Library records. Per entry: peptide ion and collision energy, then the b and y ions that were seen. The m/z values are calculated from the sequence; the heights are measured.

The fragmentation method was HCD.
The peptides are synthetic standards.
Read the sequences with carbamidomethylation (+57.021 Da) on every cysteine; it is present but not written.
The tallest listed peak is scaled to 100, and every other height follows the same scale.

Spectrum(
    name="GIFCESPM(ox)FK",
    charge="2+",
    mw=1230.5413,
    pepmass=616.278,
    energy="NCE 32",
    peak_list=[(147.11,13,"y1"),(171.11,31,"b2"),(294.18,14,"y2"),(318.18,16,"b3"),(441.22,7,"y3"),(457.69,37,"y7++"),(478.21,2,"b4"),(531.23,31,"y8++"),(538.27,72,"y4"),(625.30,75,"y5"),(694.29,1,"b6"),(754.34,100,"y6"),(914.37,79,"y7"),(1061.44,40,"y8")]
)

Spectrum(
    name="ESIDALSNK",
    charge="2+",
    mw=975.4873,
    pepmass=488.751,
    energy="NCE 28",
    peak_list=[(147.11,5,"y1"),(217.08,10,"b2"),(261.16,10,"y2"),(348.19,47,"y3"),(380.71,6,"y7++"),(461.27,37,"y4"),(532.31,44,"y5"),(629.31,6,"b6"),(647.34,100,"y6"),(760.42,27,"y7"),(847.45,8,"y8")]
)

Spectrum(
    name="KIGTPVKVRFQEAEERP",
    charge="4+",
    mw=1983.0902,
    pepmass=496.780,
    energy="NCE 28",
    peak_list=[(116.07,16,"y1"),(272.17,3,"y2"),(400.26,13,"b4"),(401.21,19,"y3"),(461.94,3,"b12+++"),(463.58,13,"y11+++"),(485.62,3,"b13+++"),(496.60,13,"y12+++"),(528.64,3,"b14+++"),(528.95,52,"y13+++"),(530.26,16,"y4"),(562.64,6,"y14+++"),(581.29,10,"y9++"),(581.64,52,"y15+++"),(596.38,6,"b6"),(601.29,13,"y5"),(619.34,100,"y16+++"),(630.82,58,"y10++"),(694.87,71,"y11++"),(744.40,13,"y12++"),(792.93,16,"y13++"),(871.96,3,"y15++")]
)

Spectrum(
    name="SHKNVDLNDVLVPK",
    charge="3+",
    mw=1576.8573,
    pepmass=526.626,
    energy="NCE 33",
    peak_list=[(147.11,11,"y1"),(225.10,18,"b2"),(244.17,100,"y2"),(283.66,3,"b5++"),(341.17,16,"b6++"),(343.23,12,"y3"),(353.19,4,"b3"),(397.71,7,"b7++"),(454.73,4,"b8++"),(456.32,11,"y4"),(467.24,5,"b4"),(512.25,32,"b9++"),(555.39,8,"y5"),(561.78,12,"b10++"),(566.30,10,"b5"),(618.32,4,"b11++"),(670.41,11,"y6"),(677.39,2,"y12++"),(681.33,16,"b6"),(784.46,11,"y7"),(794.42,6,"b7"),(897.54,3,"y8"),(908.46,2,"b8"),(1012.57,2,"y9"),(1023.49,5,"b9"),(1122.55,4,"b10"),(1235.64,2,"b11")]
)

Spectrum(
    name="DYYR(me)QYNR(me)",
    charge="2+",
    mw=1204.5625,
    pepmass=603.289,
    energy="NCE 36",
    peak_list=[(189.13,34,"y1"),(279.10,22,"b2"),(303.18,5,"y2"),(382.71,3,"y5++"),(442.16,3,"b3"),(464.24,6,"y6++"),(466.24,17,"y3"),(545.78,100,"y7++"),(594.30,50,"y4"),(612.28,6,"b4"),(740.34,8,"b5"),(903.40,7,"b6"),(1017.44,13,"b7")]
)